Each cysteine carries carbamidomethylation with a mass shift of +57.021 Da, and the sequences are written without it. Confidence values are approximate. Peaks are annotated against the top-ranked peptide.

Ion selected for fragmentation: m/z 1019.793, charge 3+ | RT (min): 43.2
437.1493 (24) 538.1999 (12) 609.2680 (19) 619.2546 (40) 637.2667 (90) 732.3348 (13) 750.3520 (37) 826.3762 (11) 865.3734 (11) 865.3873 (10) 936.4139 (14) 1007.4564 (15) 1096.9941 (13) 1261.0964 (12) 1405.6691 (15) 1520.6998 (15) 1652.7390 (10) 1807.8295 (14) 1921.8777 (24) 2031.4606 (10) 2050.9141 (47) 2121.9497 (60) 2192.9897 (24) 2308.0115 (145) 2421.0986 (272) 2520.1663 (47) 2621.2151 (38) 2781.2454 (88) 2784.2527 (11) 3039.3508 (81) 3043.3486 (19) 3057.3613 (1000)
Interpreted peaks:
- 437.1493: b3
- 538.1999: b4
- 609.2680: a5
- 619.2546: b5-H2O
- 637.2667: b5
- 732.3348: b6-H2O
- 750.3520: b6
- 826.3762: y15(2+)
- 865.3734: b7
- 936.4139: b8
- 1007.4564: b9
- 1096.9941: y21(2+)
- 1405.6691: y13
- 1520.6998: y14
- 1807.8295: y17
- 2050.9141: y19
- 2121.9497: y20
- 2192.9897: y21
- 2308.0115: y22
- 2421.0986: y23
- 2520.1663: y24
- 2621.2151: y25
- 2781.2454: y26
- 3057.3613: p
Leading candidate: FECTVIDAAQN(deam)GVMDSSSRPNADDSTLR
Est. probability: 45%
Other contenders: FECTVIDAAQ(deam)NGVMDSSSRPNADDSTLR (45%)

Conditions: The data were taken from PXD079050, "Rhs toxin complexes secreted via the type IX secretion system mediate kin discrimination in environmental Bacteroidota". Derived from Chryseobacterium nematophagum. Conditions of this sample: material: culture supernatant (secreted proteins); genotype: wild type; time: overnight culture; extract: TCA precipitation. Enzyme: trypsin. Instrument | timsTOF HT.